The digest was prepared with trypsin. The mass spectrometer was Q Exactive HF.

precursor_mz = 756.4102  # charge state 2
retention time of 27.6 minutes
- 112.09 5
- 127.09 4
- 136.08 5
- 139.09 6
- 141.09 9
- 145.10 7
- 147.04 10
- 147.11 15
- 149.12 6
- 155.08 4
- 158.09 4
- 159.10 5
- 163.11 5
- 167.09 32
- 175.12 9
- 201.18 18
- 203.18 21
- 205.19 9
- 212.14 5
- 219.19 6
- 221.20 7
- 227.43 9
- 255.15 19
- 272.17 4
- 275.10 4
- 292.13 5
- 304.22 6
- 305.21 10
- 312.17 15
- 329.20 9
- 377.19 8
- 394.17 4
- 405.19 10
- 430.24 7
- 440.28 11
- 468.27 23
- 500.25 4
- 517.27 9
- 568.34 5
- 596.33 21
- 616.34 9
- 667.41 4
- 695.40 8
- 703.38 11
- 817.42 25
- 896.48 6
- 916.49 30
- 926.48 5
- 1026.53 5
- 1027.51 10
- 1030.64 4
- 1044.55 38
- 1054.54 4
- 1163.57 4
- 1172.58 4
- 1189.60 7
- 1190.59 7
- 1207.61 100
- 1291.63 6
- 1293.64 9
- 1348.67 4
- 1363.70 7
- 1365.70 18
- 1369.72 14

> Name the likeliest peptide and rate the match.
{"(itraq8)-YQVNSVSTGPR": "99%"}

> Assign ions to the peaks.
112.09  R-NH3 immonium
127.09  int GP-CO
136.08  Y immonium
155.08  int GP
158.09  y1-NH3
175.12  y1
255.15  y2-NH3
272.17  y2
312.17  y3-NH3
329.20  y3
430.24  y4
440.28  a1
468.27  b1
500.25  y5-NH3
517.27  y5
568.34  a2
596.33  b2
616.34  y6
667.41  a3
695.40  b3
703.38  y7
817.42  y8
896.48  b5
916.49  y9
1026.53  y10-H2O
1027.51  y10-NH3
1044.55  y10

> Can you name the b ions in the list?
b1, b2, b3 and b5.

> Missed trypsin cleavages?
None were missed.

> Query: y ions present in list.
y1, y2, y3, y4, y5, y6, y7, y8, y9 and y10.

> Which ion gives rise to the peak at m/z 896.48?
For m/z 896.48, the assignment is b5: the first 5 residues (YQVNS), charge 1+.